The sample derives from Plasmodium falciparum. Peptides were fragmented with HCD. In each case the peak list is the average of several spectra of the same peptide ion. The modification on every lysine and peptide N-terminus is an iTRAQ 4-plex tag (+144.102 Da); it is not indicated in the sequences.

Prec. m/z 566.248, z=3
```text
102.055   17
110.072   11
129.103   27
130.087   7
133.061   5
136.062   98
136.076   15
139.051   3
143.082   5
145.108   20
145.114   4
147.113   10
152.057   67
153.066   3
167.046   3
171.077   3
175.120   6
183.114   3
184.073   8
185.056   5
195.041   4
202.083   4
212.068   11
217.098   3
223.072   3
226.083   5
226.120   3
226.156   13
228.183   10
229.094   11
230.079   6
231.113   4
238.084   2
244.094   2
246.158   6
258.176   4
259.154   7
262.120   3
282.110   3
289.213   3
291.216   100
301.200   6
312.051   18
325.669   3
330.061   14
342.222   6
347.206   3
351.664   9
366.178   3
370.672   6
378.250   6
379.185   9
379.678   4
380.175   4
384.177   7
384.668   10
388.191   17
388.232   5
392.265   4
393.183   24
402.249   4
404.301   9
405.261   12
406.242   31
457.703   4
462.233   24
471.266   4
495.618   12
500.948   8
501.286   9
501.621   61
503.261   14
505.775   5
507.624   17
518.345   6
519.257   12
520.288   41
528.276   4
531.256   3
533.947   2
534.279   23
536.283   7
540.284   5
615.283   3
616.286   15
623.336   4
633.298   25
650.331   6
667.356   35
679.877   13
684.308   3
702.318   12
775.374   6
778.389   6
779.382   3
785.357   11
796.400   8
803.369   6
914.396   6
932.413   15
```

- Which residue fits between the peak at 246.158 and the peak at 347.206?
  The observed gap, 101.048, agrees with the residue mass of threonine (T), 101.048.

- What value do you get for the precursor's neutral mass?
  Using (m/z − 1.00728) × 3, the mass is 1695.722 Da.

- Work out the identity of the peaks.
  291.22 y1
520.29 y3
667.36 y4
406.24 y2
633.30 b5
462.23 b3
145.11 whole tag
102.06 imm(E)
932.41 b8-H3PO4
503.26 y3-NH3
702.32 b6-H3PO4
519.26 b4
796.40 y5
778.39 y5-H2O
246.16 b1
650.33 y4-NH3
803.37 b7-H3PO4
388.23 y2-H2O
779.38 y5-H2O 13C
615.28 b5-H2O
347.21 b2
325.67 y4-NH3(2+)

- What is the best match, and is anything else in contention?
  1. TTDGNS[Phospho]TEFNDK: strong, 95%

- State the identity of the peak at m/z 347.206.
  Assignment for m/z 347.206: b2, i.e. the first 2 residues (TT), charge 1+.

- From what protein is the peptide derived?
  Uncharacterized protein MAL13P1.336 (MAL13P1.336, Q8ID39), residues 157 to 168.

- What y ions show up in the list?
  y1, y2, y3, y4 and y5.

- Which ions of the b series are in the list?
  b1, b2, b3, b4 and b5.